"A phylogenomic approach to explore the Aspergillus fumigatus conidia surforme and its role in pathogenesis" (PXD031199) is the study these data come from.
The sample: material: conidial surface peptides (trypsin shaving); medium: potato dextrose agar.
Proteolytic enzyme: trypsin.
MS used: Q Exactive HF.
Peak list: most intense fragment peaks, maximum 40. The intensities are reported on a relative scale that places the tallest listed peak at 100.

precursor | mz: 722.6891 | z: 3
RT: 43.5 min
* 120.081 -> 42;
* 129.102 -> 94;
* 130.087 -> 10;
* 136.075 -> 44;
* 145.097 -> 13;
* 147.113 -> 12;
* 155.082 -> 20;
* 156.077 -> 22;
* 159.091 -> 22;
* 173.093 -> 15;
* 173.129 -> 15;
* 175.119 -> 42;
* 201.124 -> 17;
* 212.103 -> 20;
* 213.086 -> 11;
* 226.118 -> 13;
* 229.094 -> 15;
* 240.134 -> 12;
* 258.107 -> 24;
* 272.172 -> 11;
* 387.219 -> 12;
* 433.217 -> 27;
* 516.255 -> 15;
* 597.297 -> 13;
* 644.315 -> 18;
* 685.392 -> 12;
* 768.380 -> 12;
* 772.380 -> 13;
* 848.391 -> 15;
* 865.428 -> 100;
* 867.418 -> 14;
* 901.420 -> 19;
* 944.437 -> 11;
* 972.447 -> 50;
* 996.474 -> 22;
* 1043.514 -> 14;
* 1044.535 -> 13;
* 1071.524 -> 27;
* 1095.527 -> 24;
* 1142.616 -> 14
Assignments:
175.119 → y1
768.380 → y7
865.428 → y8
433.217 → y8^2+
996.474 → y9
1095.527 → y10
387.219 → b3
516.255 → b4
644.315 → b5
772.380 → b6
901.420 → b7
972.447 → b8
1071.524 → b9
848.391 → y8-17
120.081 → b2-17^2+
155.082 → int(PG)
258.107 → int(EQ)
Shortlist:
- RVMEQQEAVVMPGNHAVDR (secure, 99%)
PTMs: none
Formula: C89H148N30O29S2
Theoretical neutral mass: 2165.0470 Da
Intensity explained: 53%
Bonds covered: 11 of 18
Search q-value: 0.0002
Neutral mass: 2165.045 Da
Residues whose order the peaks leave open: R1-M3, G13-D18